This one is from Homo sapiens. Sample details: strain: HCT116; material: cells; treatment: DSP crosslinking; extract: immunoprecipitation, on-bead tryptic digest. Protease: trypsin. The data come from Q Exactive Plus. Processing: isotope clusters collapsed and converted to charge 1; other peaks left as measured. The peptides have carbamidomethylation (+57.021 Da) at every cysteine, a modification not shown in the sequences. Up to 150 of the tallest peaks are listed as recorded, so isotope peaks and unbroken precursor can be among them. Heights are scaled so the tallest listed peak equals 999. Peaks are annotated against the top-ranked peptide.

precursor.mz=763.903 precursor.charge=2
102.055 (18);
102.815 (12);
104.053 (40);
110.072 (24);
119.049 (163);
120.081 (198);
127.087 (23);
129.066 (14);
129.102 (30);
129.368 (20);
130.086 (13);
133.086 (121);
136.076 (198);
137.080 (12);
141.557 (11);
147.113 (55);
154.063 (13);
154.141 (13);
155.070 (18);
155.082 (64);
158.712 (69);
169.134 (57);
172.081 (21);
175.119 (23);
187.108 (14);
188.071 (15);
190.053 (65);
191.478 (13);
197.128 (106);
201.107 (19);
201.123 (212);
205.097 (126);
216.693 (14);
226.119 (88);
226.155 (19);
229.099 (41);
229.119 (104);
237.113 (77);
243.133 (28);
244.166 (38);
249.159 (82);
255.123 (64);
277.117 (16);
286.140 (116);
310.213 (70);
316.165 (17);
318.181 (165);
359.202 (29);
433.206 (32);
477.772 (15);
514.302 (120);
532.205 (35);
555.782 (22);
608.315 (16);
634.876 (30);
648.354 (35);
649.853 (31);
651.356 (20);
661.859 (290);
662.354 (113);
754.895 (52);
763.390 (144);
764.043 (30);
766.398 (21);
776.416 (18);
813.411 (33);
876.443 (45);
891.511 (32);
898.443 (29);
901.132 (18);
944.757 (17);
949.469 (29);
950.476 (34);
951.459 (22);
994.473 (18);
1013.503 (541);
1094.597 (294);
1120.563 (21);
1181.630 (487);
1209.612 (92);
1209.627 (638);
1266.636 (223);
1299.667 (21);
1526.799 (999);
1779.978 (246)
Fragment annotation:
205.10	y1
318.18	y2
514.30	y4
651.36	y5
1094.60	y9
649.85	y11^2+
229.12	b2
286.14	b3
433.21	b4
876.44	b8
1013.50	b9
555.78	b10^2+
1209.63	b11
661.86	b12^2+
201.12	a2
1181.63	a11
754.90	prec-H2O^2+
1526.80	prec
169.13	int(PV-CO)
197.13	int(PV)
310.21	int(PVL)
110.07	H immonium
120.08	F immonium
Suggested sequence: DLGFSKLDHPVLW
Confidence: 0.99
Matched intensity: 62%
Cleavages seen: 8 of 12
Protein match: Oxysterol-binding protein-related protein 3 (OSBPL3, Q9H4L5)
Position in protein: 875-887
Organism: Homo sapiens
Measured neutral mass: 1525.791 Da
Order taken from the database: D1-L2, S5-D8